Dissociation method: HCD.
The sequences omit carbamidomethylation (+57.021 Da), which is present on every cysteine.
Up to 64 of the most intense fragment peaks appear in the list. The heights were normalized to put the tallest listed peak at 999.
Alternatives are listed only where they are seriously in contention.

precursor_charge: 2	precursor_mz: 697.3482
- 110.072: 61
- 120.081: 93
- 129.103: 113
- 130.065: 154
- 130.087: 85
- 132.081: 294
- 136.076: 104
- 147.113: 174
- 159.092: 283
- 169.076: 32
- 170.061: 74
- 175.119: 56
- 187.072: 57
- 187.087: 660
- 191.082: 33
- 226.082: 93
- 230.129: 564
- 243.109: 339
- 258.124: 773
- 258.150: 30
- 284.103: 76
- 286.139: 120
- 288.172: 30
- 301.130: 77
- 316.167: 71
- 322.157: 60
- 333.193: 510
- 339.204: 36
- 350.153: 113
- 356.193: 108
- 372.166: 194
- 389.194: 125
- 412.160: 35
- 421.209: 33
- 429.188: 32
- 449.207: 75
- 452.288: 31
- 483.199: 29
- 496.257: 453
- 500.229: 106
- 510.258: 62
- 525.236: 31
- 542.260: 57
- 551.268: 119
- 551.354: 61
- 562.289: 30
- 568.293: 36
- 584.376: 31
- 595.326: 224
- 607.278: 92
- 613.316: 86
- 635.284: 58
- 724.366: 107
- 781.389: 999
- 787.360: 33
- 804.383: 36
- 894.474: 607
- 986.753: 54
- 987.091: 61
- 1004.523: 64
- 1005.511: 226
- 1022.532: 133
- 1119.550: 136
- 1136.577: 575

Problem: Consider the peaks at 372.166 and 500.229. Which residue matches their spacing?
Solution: Gap of 128.063 observed, consistent with residue mass 128.059 for glutamine (Q).

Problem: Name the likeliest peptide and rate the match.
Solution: AWNQLGEVYWK
Match confidence: 0.99
Close rivals: none in contention

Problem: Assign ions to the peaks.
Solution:
781.39  y6
258.12  b2
894.47  y7
1136.58  y9
230.13  a2
333.19  y2
496.26  y3
243.11  NQ internal
159.09  imm. W
1005.51  y8-NH3
595.33  y4
372.17  b3
147.11  y1
1119.55  y9-NH3
1022.53  y8
286.14  GEV internal
350.15  YW internal
129.10  y1-H2O
356.19  NQL internal
724.37  y5
500.23  b4
136.08  imm. Y
613.32  b5
130.09  y1-NH3
301.13  WN internal
449.21  GEVY internal
316.17  y2-NH3
1004.52  y8-H2O
322.16  YW-CO internal
187.07  GE internal
429.19  WNQ internal
483.20  b4-NH3